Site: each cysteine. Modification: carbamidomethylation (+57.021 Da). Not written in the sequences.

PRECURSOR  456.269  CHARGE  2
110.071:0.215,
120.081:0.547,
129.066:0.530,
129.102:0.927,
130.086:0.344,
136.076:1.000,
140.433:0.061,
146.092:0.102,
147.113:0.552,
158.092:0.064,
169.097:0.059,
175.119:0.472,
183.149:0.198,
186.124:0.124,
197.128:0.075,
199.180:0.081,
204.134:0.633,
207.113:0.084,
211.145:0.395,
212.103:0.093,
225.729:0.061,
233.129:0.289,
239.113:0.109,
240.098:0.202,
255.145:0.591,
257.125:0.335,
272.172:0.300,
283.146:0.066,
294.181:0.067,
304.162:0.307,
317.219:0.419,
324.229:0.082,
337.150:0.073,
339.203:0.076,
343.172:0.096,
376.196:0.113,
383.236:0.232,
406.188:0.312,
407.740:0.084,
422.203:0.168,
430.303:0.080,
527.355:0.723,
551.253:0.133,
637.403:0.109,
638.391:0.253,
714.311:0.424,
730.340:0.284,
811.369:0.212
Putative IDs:
#1 GAQQPLIGK [very strong, 99%]
Modifications: none; Calculated monoisotopic mass: 910.5236 Da; Backbone bonds with an ion: 7 of 8; Protein: MI domain-containing protein (LOC101265205, A0A3Q7J3U5); Location: 521-529
Fragment assignments:
110.071:0.215 unassigned,
120.081:0.547 unassigned,
129.066:0.530 b2,
129.102:0.927 y1-H2O,
130.086:0.344 y1-NH3,
136.076:1.000 unassigned,
140.433:0.061 unassigned,
146.092:0.102 unassigned,
147.113:0.552 y1,
158.092:0.064 unassigned,
169.097:0.059 unassigned,
175.119:0.472 unassigned,
183.149:0.198 unassigned,
186.124:0.124 y2-H2O,
197.128:0.075 unassigned,
199.180:0.081 unassigned,
204.134:0.633 y2,
207.113:0.084 unassigned,
211.145:0.395 unassigned,
212.103:0.093 unassigned,
225.729:0.061 unassigned,
233.129:0.289 unassigned,
239.113:0.109 b3-H2O,
240.098:0.202 b3-NH3,
255.145:0.591 unassigned,
257.125:0.335 b3,
272.172:0.300 unassigned,
283.146:0.066 unassigned,
294.181:0.067 unassigned,
304.162:0.307 unassigned,
317.219:0.419 y3,
324.229:0.082 internal-PLI,
337.150:0.073 unassigned,
339.203:0.076 internal-QPL,
343.172:0.096 unassigned,
376.196:0.113 unassigned,
383.236:0.232 unassigned,
406.188:0.312 unassigned,
407.740:0.084 unassigned,
422.203:0.168 unassigned,
430.303:0.080 y4,
527.355:0.723 y5,
551.253:0.133 unassigned,
637.403:0.109 unassigned,
638.391:0.253 y6-NH3,
714.311:0.424 unassigned,
730.340:0.284 unassigned,
811.369:0.212 unassigned

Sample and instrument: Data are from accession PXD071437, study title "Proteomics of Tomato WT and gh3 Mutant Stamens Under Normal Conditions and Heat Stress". Source organism: Solanum lycopersicum. The protease used was trypsin. Instrument | Q Exactive.